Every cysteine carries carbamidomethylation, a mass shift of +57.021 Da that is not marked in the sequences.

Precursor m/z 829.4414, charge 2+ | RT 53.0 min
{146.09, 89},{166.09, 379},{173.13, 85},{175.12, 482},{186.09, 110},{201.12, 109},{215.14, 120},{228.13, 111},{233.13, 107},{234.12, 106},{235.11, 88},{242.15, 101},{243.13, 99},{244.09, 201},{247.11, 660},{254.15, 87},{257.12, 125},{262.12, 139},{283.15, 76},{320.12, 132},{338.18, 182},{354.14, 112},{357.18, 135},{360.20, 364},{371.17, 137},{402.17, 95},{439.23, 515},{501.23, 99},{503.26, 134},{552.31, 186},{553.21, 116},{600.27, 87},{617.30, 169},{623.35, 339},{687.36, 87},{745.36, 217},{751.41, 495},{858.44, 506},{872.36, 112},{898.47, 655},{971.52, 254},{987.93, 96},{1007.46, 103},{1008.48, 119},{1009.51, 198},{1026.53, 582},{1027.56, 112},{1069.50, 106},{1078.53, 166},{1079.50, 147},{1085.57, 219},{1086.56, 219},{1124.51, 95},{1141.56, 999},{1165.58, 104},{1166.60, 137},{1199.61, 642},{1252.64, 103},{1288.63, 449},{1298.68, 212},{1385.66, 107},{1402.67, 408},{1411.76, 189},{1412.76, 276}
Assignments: y1 +R at 175.12; y4 +AQE at 503.26; y5 +N at 617.30; y6 +Q at 745.36; y7 +L at 858.44; y8 +I at 971.52; y9 +N at 1085.57; y10 +N at 1199.61; y11 +V at 1298.68; y12 +L at 1411.76; b2 +VM[Oxidation] at 247.11; b3 +L at 360.20; y5-17 at 600.27; b6-64 at 623.35; y12 isotope at 1412.76
Top hit: VM[Oxidation]LVNNILQNAQER - 99%
Modifications: oxidation on M2
Calculated monoisotopic mass: 1656.8617 Da
Error: +3.9 ppm
Bond coverage: 10 of 13
Observed mass: 1656.868 Da

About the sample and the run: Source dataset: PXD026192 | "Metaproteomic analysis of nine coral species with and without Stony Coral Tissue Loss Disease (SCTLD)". Enzyme: trypsin. The instrument used was Orbitrap Fusion Lumos.